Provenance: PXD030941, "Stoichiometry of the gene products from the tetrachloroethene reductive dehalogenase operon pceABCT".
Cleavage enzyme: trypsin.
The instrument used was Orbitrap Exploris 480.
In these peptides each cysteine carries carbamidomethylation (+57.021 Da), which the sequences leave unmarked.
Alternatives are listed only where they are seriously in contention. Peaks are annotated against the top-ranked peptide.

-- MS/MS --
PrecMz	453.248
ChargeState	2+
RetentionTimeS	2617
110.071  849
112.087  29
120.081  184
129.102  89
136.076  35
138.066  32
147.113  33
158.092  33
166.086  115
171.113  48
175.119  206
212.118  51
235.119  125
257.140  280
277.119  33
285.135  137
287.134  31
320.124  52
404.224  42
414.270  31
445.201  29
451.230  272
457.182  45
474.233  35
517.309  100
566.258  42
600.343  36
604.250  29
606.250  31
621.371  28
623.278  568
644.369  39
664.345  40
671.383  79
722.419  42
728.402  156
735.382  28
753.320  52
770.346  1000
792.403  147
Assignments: R-NH3 immonium (112.087), y1-NH3 (158.092), b2 (171.113), y1 (175.119), y3 (404.224), y4 (517.309), y5-CH4SO (600.343), y5 (664.345), y6-CH4SO (671.383), y7-CH4SO (728.402), y6 (735.382), y7 (792.403)
Shortlist:
- LGAM[+15.9949]LTQR [0.90]
Modified residues: oxidation on M4
Elemental formula: C37H68N12O12S
Intensity explained: 18%
Cleavages seen: 6 of 7
Neutral mass: 904.481 Da
Order not shown by the fragments: T6-Q7